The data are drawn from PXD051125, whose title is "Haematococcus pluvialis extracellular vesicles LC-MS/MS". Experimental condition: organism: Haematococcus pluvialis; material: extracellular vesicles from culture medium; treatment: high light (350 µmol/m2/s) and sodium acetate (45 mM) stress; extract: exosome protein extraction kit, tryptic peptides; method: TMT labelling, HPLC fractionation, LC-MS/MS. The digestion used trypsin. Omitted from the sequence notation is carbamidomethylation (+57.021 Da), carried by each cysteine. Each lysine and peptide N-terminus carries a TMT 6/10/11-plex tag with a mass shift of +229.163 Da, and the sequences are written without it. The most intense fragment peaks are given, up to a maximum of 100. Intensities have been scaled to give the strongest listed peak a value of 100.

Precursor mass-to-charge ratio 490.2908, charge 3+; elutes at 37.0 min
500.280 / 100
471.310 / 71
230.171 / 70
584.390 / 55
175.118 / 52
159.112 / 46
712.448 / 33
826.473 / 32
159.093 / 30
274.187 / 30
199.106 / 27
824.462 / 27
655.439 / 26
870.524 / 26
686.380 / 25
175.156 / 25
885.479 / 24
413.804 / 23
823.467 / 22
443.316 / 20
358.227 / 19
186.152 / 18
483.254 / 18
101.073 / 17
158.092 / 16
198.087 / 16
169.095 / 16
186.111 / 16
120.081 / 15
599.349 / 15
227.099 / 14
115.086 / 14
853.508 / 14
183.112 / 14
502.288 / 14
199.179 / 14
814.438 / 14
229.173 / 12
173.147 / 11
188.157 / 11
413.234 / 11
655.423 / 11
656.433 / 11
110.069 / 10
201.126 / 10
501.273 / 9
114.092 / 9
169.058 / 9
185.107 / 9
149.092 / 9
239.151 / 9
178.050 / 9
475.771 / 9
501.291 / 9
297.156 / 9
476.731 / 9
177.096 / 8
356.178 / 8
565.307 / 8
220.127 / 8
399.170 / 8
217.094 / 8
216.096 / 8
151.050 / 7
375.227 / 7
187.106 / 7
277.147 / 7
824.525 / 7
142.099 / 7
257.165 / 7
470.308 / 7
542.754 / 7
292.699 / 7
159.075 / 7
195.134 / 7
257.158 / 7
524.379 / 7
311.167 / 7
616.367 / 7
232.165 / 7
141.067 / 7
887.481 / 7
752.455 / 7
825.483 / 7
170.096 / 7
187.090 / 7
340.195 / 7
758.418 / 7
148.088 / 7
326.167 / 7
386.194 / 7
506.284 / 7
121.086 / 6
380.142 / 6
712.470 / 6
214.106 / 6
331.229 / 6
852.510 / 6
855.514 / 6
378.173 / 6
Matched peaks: 175.118: y1, 274.187: y2, 500.280: y4, 599.349: y5, 686.380: y6, 814.438: y8, 885.479: y9, 358.227: b1, 471.310: b2, 584.390: b3, 655.439: b4, 712.448: b5, 870.524: b7, 158.092: y1-NH3, 257.158: y2-NH3, 386.194: y3-NH3, 483.254: y4-NH3, 852.510: b7-H2O, 853.508: b7-NH3, 443.316: a2, 198.087: internal GAS-H2O, 216.096: internal GAS, 326.167: internal VPE, 230.171: whole tag
Ranked matches:
- QLLAGASVPEVR (prob. 0.99)
Precursor mass error: -7.2 ppm | Matched intensity: 45% | Cleavages seen: 10 of 11 | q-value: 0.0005 | Measured neutral mass: 1467.851 Da